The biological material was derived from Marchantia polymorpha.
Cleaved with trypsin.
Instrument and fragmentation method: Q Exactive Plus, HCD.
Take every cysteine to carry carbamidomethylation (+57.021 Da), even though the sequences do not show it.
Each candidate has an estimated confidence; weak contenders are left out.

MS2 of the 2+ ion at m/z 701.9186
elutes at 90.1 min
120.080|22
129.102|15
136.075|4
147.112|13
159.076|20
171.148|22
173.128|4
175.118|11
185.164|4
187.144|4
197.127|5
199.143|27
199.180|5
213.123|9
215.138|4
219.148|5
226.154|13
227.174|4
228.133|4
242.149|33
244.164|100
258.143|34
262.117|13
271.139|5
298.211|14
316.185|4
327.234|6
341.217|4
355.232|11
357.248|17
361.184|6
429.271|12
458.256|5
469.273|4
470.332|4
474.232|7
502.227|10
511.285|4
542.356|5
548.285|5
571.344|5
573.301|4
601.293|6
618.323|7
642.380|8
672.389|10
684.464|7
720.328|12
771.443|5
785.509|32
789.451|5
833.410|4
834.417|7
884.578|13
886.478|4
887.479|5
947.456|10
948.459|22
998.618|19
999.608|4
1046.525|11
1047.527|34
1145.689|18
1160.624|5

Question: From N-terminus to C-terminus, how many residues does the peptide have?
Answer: Residues: 13.

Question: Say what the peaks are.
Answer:
120.08 immonium F
129.10 y1-H2O
147.11 y1
159.08 b2
187.14 internal TL-CO
197.13 internal TL-H2O
199.18 internal LI-CO
215.14 internal TL
226.15 y2-H2O
227.17 internal LI
244.16 y2
258.14 b3
262.12 internal FN
316.19 internal TTL
357.25 y3
361.18 internal VFN
429.27 internal TTLI
470.33 y4
502.23 b5-NH3
601.29 b6-NH3
618.32 b6
684.46 y6
785.51 y7
884.58 y8
998.62 y9
1145.69 y10

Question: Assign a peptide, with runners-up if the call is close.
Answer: TGVFNVTTLIIPK, 0.99

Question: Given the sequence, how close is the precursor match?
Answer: The expected m/z is 701.9189, making the error -0.4 ppm.